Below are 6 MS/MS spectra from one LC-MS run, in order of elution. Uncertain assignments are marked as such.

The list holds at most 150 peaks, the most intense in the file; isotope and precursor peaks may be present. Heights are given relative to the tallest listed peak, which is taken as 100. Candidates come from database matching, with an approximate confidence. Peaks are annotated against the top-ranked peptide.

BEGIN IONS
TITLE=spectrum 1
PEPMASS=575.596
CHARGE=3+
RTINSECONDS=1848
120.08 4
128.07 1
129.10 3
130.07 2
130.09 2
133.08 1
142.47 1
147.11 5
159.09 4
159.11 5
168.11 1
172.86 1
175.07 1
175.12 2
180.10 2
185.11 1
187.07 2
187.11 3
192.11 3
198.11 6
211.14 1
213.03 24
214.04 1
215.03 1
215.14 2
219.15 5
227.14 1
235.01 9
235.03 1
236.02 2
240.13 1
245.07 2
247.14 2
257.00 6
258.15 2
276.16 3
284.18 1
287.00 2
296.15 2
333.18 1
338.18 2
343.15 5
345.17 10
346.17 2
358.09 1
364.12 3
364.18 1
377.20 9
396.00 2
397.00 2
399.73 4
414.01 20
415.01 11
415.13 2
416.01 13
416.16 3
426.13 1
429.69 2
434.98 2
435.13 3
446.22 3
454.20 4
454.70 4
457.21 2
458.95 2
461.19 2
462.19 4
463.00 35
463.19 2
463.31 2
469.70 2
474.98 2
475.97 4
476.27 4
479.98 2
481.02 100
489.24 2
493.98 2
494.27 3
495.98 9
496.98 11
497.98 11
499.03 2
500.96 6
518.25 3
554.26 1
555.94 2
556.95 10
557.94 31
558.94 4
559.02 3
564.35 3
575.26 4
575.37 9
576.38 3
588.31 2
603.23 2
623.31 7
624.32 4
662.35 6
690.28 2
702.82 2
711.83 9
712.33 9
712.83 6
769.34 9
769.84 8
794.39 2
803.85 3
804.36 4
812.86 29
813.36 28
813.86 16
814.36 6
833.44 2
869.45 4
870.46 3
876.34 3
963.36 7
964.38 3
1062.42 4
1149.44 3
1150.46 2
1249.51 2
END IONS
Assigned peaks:
| m/z | ion |
|---|---|
| 147.11 | y1 +K |
| 276.16 | y2 +E |
| 377.20 | y3 +T |
| 476.27 | y4 +V |
| 662.35 | y5 +W |
| 711.83 | y12 2+ |
| 769.34 | y13 2+ +D |
| 812.86 | y14 2+ +S |
| 187.11 | b2 +VS |
| 1062.42 | b10 |
| 129.10 | y1-H2O |
| 130.09 | y1-NH3 |
| 258.15 | y2-H2O |
| 180.10 | y3-H2O 2+ |
| 702.82 | y12-H2O 2+ |
| 803.85 | y14-H2O 2+ |
| 804.36 | y14-NH3 2+ |
| 159.11 | a2 |
| 575.26 | p 3+ |
| 159.09 | immonium W |
| 712.33 | y12 2+ iso1 |
| 712.83 | y12 2+ iso2 |
| 769.84 | y13 2+ iso1 |
| 813.36 | y14 2+ iso1 |
| 813.86 | y14 2+ iso2 |
| 814.36 | y14 2+ iso3 |
Best candidate: VSDERSSDADWVTEK with an M+1 precursor, near certain

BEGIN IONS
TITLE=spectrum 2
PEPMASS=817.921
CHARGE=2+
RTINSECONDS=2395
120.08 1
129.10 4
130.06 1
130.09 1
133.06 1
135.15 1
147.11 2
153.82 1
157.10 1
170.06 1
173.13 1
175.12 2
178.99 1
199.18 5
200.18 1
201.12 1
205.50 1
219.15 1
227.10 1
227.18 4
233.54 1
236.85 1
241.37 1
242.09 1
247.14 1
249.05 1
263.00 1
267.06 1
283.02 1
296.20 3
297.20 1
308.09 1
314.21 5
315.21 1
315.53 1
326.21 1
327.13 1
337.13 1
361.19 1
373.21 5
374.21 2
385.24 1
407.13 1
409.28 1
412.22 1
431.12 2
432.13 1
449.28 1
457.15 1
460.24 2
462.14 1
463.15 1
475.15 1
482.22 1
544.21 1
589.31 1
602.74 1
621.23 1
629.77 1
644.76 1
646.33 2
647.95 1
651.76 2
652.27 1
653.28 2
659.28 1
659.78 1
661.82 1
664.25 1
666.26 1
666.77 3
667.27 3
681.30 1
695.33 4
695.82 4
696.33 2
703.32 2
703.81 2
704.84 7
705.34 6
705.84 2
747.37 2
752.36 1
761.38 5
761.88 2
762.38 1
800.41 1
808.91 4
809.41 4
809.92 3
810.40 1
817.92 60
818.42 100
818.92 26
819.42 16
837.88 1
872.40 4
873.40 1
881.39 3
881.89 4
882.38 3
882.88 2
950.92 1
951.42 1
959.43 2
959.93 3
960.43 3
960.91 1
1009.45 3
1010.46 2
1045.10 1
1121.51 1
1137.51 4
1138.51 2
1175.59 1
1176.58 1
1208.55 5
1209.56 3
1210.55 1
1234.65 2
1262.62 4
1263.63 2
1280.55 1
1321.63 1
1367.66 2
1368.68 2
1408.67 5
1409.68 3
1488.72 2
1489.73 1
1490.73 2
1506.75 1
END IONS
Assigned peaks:
| m/z | ion |
|---|---|
| 147.11 | y1 +K |
| 373.21 | y3 +PE |
| 460.24 | y4 +S |
| 1009.45 | y9 |
| 1137.51 | y10 +Q |
| 1208.55 | y11 +A |
| 1321.63 | y12 +L |
| 1408.67 | y13 +S |
| 704.84 | y13 2+ |
| 761.38 | y14 2+ +L |
| 227.18 | b2 +IL |
| 314.21 | b3 +S |
| 1175.59 | b11 |
| 1262.62 | b12 +S |
| 1488.72 | b14 +PE |
| 129.10 | y1-H2O |
| 130.09 | y1-NH3 |
| 695.82 | y13-H2O 2+ |
| 752.36 | y14-H2O 2+ |
| 296.20 | b3-H2O |
| 409.28 | b4-H2O |
| 199.18 | a2 |
| 1234.65 | a12 |
| 808.91 | p-H2O 2+ |
| 809.41 | p-NH3 2+ |
| 817.92 | p 2+ |
| 157.10 | int VG |
| 173.13 | int LS-CO |
| 201.12 | int LS |
| 227.10 | int PE |
| 385.24 | int LSLA |
| 200.18 | a2 iso1 |
| 297.20 | b3-H2O iso1 |
| 315.21 | b3 iso1 |
| 374.21 | y3 iso1 |
| 705.34 | y13 2+ iso1 |
| 705.84 | y13 2+ iso2 |
| 761.88 | y14 2+ iso1 |
| 762.38 | y14 2+ iso2 |
| 809.92 | p-NH3 2+ iso1 |
| 818.42 | p 2+ iso1 |
| 818.92 | p 2+ iso2 |
| 819.42 | p 2+ iso3 |
| 1010.46 | y9 iso1 |
| 1138.51 | y10 iso1 |
| 1209.56 | y11 iso1 |
| 1263.63 | b12 iso1 |
| 1409.68 | y13 iso1 |
| 1489.73 | b14 iso1 |
| 1490.73 | b14 iso2 |
Best candidate: ILSLAQEQVGNSPEK with a sodium ion in place of a proton (+21.982 Da) (unlocalised), very likely

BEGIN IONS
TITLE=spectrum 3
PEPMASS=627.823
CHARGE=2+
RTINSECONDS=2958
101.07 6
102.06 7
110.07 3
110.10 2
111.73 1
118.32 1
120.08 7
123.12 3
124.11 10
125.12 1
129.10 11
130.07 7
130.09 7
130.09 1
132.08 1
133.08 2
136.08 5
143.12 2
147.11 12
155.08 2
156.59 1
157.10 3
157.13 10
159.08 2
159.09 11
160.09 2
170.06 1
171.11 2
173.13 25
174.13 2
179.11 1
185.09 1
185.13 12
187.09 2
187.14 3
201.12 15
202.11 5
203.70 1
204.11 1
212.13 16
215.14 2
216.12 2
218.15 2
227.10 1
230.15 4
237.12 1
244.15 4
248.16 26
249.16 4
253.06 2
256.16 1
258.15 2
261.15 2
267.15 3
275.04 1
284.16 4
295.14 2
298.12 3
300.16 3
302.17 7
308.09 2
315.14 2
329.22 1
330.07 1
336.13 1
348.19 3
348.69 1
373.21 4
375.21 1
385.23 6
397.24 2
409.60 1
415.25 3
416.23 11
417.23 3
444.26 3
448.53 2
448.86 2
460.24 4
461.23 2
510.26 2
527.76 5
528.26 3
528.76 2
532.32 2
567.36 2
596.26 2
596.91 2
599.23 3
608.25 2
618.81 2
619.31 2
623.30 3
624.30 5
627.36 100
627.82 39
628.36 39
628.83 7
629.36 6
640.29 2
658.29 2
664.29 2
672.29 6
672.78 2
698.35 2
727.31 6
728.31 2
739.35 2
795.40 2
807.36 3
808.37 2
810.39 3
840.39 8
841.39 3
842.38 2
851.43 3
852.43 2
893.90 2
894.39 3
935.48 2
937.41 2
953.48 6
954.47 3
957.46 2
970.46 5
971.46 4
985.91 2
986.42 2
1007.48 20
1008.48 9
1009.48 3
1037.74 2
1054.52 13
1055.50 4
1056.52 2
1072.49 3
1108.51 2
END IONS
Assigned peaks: none made
Best candidate: unknown

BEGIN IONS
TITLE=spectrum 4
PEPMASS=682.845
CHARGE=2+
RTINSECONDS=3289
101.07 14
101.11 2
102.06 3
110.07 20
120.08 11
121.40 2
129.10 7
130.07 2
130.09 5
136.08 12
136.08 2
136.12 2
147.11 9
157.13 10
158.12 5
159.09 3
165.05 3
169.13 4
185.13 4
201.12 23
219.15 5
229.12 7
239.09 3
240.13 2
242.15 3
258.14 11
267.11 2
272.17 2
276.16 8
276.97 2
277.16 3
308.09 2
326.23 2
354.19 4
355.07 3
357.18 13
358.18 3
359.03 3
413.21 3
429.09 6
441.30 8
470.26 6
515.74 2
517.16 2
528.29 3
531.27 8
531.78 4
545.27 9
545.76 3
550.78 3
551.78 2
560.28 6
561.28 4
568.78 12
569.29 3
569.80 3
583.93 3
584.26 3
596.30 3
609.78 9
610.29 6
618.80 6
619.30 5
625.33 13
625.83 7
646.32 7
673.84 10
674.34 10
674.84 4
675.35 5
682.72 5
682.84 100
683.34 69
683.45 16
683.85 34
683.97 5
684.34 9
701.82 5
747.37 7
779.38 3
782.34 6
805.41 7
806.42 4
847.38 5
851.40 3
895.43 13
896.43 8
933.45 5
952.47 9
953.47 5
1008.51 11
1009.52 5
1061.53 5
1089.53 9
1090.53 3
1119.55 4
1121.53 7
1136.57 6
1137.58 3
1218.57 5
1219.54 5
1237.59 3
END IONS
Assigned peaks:
| m/z | ion |
|---|---|
| 147.11 | y1 +K |
| 276.16 | y2 +E |
| 413.21 | y3 +H |
| 560.28 | y4 +F |
| 782.34 | y6 +AE[Cation:Na] |
| 895.43 | y7 +L |
| 1008.51 | y8 +I |
| 1136.57 | y9 +Q |
| 568.78 | y9 2+ |
| 625.33 | y10 2+ +L |
| 229.12 | b2 +DL |
| 357.18 | b3 +Q |
| 470.26 | b4 +I |
| 805.41 | b7 +LAE[Cation:Na] |
| 952.47 | b8 +F |
| 1089.53 | b9 +H |
| 545.27 | b9 2+ |
| 1218.57 | b10 +E |
| 609.78 | b10 2+ |
| 129.10 | y1-H2O |
| 130.09 | y1-NH3 |
| 258.14 | y2-H2O |
| 1119.55 | y9-NH3 |
| 201.12 | a2 |
| 1061.53 | a9 |
| 673.84 | p-H2O 2+ |
| 682.84 | p 2+ |
| 157.13 | int LA-CO |
| 185.13 | int LA |
| 242.15 | int LQ |
| 267.11 | int HE |
| 101.07 | immonium Q |
| 101.11 | immonium K |
| 102.06 | immonium E |
| 110.07 | immonium H |
| 120.08 | immonium F |
| 277.16 | y2 iso1 |
| 358.18 | b3 iso1 |
| 561.28 | y4 iso1 |
| 610.29 | b10 2+ iso1 |
| 625.83 | y10 2+ iso1 |
| 674.34 | p-H2O 2+ iso1 |
| 674.84 | p-H2O 2+ iso2 |
| 683.34 | p 2+ iso1 |
| 683.85 | p 2+ iso2 |
| 684.34 | p 2+ iso3 |
| 806.42 | b7 iso1 |
| 953.47 | b8 iso1 |
| 1009.52 | y8 iso1 |
| 1090.53 | b9 iso1 |
Best candidate: DLQILAEFHEK with a sodium ion in place of a proton (+21.982 Da) (unlocalised), very likely

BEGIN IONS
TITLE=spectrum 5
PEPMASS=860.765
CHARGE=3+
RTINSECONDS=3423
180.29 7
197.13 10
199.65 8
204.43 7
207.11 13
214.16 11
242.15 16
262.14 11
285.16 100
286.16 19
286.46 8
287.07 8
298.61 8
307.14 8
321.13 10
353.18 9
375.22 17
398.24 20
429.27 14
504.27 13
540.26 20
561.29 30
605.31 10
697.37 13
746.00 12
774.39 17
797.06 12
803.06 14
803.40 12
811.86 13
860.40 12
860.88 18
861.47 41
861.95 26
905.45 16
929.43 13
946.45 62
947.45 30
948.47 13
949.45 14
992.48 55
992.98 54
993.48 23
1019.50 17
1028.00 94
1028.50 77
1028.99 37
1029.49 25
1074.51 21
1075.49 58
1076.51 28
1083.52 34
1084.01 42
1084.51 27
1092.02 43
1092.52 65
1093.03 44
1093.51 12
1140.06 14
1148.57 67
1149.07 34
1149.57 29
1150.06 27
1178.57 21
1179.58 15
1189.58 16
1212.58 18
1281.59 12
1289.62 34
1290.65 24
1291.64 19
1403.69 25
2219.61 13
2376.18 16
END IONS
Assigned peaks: none made
Best candidate: no reliable match

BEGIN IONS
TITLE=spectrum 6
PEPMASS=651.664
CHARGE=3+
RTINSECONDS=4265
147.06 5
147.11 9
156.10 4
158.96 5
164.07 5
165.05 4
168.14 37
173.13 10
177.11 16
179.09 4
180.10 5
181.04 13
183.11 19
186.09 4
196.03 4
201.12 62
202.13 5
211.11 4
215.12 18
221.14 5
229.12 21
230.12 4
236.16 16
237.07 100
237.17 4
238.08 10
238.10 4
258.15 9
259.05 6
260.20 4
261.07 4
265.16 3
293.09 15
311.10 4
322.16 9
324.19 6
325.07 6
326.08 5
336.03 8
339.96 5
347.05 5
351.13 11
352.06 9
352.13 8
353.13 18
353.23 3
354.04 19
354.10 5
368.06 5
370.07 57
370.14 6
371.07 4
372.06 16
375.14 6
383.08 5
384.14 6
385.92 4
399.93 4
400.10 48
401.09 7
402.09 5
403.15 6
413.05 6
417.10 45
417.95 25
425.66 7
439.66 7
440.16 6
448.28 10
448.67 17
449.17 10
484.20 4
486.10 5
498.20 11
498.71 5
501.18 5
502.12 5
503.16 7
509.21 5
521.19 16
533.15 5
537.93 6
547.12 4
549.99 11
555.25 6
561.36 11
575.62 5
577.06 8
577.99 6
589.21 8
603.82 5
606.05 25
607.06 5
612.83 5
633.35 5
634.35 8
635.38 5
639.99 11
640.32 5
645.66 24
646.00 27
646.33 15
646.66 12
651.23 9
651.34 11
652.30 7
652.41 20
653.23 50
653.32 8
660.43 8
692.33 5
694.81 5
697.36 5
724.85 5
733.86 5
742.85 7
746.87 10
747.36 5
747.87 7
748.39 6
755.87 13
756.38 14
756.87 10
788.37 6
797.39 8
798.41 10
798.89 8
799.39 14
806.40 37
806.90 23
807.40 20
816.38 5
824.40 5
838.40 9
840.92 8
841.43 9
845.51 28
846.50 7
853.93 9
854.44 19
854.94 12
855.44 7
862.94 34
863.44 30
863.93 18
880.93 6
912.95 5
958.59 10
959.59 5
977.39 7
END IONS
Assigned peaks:
| m/z | ion |
|---|---|
| 147.11 | y1 +K |
| 260.20 | y2 +L |
| 448.28 | y4 +ST |
| 561.36 | y5 +L |
| 660.43 | y6 +V |
| 845.51 | y8 +GQ |
| 958.59 | y9 +I |
| 612.83 | y11 2+ +E[Cation:Ca]V |
| 755.87 | y14 2+ +GND |
| 806.40 | y15 2+ +T |
| 537.93 | y15 3+ |
| 862.94 | y16 2+ +L |
| 229.12 | b2 +EV |
| 603.82 | y11-H2O 2+ |
| 746.87 | y14-H2O 2+ |
| 797.39 | y15-H2O 2+ |
| 853.93 | y16-H2O 2+ |
| 211.11 | b2-H2O |
| 324.19 | b3-H2O |
| 977.39 | b9-H2O |
| 201.12 | a2 |
| 645.66 | p-H2O 3+ |
| 202.13 | a2 iso1 |
| 230.12 | b2 iso1 |
| 646.00 | p-H2O 3+ iso1 |
| 646.33 | p-H2O 3+ iso2 |
| 646.66 | p-H2O 3+ iso3 |
| 756.38 | y14 2+ iso1 |
| 806.90 | y15 2+ iso1 |
| 807.40 | y15 2+ iso2 |
| 846.50 | y8 iso1 |
| 854.44 | y16-H2O 2+ iso1 |
| 854.94 | y16-H2O 2+ iso2 |
| 855.44 | y16-H2O 2+ iso3 |
| 863.44 | y16 2+ iso1 |
| 959.59 | y9 iso1 |
Best candidate: EVLTGNDEVIGQVLSTLK with a calcium ion in place of two protons (+37.947 Da); the site is not settled, very likely

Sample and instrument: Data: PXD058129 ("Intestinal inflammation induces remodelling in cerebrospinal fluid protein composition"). The sample derives from Mus musculus. Mice with colitis induced by dextran sodium sulfate were compared with control mice to test how peripheral intestinal inflammation changes cerebrospinal fluid protein composition. Label-free proteomics was run on single-animal CSF samples. The peptides result from digestion with trypsin. Instrument of acquisition: Q Exactive.